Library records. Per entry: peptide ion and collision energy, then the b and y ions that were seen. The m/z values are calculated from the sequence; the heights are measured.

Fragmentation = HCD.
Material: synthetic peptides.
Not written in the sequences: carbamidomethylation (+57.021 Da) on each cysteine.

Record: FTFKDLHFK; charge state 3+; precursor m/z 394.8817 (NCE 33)
147.113  47 y1
216.124  21 y3^2+
249.123  28 b2
272.666  18 y4^2+
294.181  82 y2
330.179  2 y5^2+
376.703  3 b6^2+
394.227  35 y6^2+
431.240  80 y3
445.232  2 b7^2+
467.761  31 y7^2+
518.285  15 y8^2+
524.287  1 b4
544.324  41 y4
639.314  8 b5
659.351  100 y5
787.446  70 y6
889.457  3 b7
934.515  6 y7

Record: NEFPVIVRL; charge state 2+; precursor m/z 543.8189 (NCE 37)
244.093  31 b2
288.203  3 y2
348.742  11 y6^2+
387.271  8 y3
391.161  13 b3
500.355  17 y4
599.424  16 y5
696.477  100 y6
843.545  26 y7

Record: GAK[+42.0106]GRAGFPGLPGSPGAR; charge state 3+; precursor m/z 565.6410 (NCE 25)
299.171  3 b3
321.172  85 y7^2+
377.714  3 y8^2+
394.214  4 b8^2+
400.230  5 y4
442.741  4 b9^2+
454.751  13 y10^2+
471.251  24 b10^2+
487.262  3 y5
527.793  41 b11^2+
528.285  10 y11^2+
544.284  9 y6
556.796  2 y12^2+
576.320  1 b12^2+
641.337  100 y7
648.346  1 b14^2+
698.876  8 y15^2+
754.421  2 y8
783.929  3 y16^2+
787.421  17 b8
811.442  3 y9
884.474  2 b9
908.495  3 y10
941.495  21 b10
1054.579  40 b11
1055.563  10 y11

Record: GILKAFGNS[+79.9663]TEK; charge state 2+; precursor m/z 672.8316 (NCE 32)
147.113  51 y1
171.113  71 b2
276.155  18 y2
284.197  40 b3
377.203  23 y3
412.292  12 b4
483.329  74 b5
531.237  43 y9^2+
544.201  9 y4
587.779  26 y10^2+
630.397  28 b6
715.266  43 y6
801.462  8 b8
862.334  66 y7
933.371  100 y8
1061.466  33 y9
1174.550  11 y10
1198.550  6 b11

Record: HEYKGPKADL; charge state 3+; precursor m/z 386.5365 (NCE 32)
132.102  29 y1
247.129  5 y2
267.109  100 b2
272.160  5 y5^2+
279.637  3 b4^2+
308.148  14 b5^2+
356.674  6 b6^2+
364.719  1 y7^2+
420.722  17 b7^2+
430.172  24 b3
446.261  10 y4
456.240  10 b8^2+
513.754  22 b9^2+
543.314  14 y5
558.267  5 b4
600.335  13 y6
615.289  6 b5
712.341  1 b6
728.430  3 y7

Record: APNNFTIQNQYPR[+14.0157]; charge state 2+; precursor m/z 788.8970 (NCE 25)
169.097  8 b2
189.135  5 y1
283.140  7 b3
286.187  43 y2
397.183  31 b4
449.251  25 y3
544.251  41 b5
577.309  8 y4
645.299  7 b6
691.352  34 y5
753.378  81 y12^2+
758.383  11 b7
819.411  81 y6
886.442  7 b8
932.495  58 y7
1033.542  100 y8
1180.611  38 y9
1291.607  10 b11
1294.654  19 y10
1408.697  9 y11

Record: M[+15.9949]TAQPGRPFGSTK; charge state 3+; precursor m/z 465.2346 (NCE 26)
147.113  4 y1
248.160  1 y2
249.090  9 b2
320.127  2 b3
392.214  2 y4
425.233  5 y8^2+
473.759  100 y9^2+
537.788  8 y10^2+
573.307  33 y11^2+
623.831  12 y12^2+
636.335  4 y6
946.510  13 y9

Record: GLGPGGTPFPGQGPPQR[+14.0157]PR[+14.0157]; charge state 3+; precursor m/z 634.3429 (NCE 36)
171.113  5 b2
189.135  2 y1
228.134  2 b3
286.187  3 y2
389.738  2 y6^2+
418.248  2 y7^2+
482.278  2 y8^2+
510.789  2 y9^2+
559.315  42 y10^2+
632.849  9 y11^2+
681.375  100 y12^2+
731.899  8 y13^2+
760.410  14 y14^2+
778.468  2 y6
788.921  27 y15^2+
837.447  8 y16^2+
856.947  2 b18^2+
865.958  8 y17^2+
1020.570  1 y9
1117.623  3 y10

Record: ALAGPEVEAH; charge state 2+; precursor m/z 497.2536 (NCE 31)
156.077  32 y1
185.128  96 b2
227.114  31 y2
256.166  13 b3
341.164  93 y6^2+
356.156  25 y3
369.674  15 y7^2+
455.225  34 y4
584.267  24 y5
681.320  51 y6
738.342  76 y7
809.379  100 y8

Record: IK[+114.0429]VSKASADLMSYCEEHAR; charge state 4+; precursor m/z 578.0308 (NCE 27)
175.119  17 y1
246.156  14 y2
356.229  37 b2
371.235  16 b6^2+
383.215  40 y3
401.169  28 y6^2+
414.751  15 b7^2+
450.269  17 b8^2+
455.298  18 b3
482.701  41 y7^2+
507.783  76 b9^2+
512.258  49 y4
526.217  96 y8^2+
589.931  28 y15^3+
591.737  100 y9^2+
618.942  50 y16^3+
629.845  21 b11^2+
641.300  79 y5
648.279  53 y10^2+
651.965  95 y17^3+
670.425  9 b5
673.361  53 b12^2+
705.792  68 y11^2+
732.677  85 y18^3+
741.311  35 y12^2+
784.827  38 y13^2+
801.331  76 y6
820.346  42 y14^2+
964.394  29 y7
1014.558  17 b9
1051.426  69 y8
1182.467  20 y9

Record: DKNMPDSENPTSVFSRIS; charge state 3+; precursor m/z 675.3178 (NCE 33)
106.050  7 y1
244.129  16 b2
305.171  3 y5^2+
358.172  14 b3
375.235  4 y3
462.267  32 y4
489.213  34 b4
497.272  28 y9^2+
516.209  4 b9^2+
586.265  2 b5
609.336  100 y5
701.292  7 b6
708.404  39 y6
768.370  5 y14^2+
788.324  5 b7
795.436  100 y7
896.484  27 y8
917.367  13 b8
993.536  33 y9
1031.410  29 b9
1107.579  5 y10

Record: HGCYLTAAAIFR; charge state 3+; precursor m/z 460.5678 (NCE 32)
175.119  31 y1
178.063  2 b3^2+
195.088  16 b2
218.139  3 y3^2+
253.658  2 y4^2+
289.176  2 y5^2+
316.136  5 b5^2+
322.187  35 y2
355.118  33 b3
366.660  27 b6^2+
402.179  2 b7^2+
435.271  45 y3
506.309  95 y4
518.182  92 b4
577.346  100 y5
631.266  33 b5
648.383  70 y6
732.313  12 b6
749.430  62 y7
803.350  16 b7
874.388  5 b8
945.425  3 b9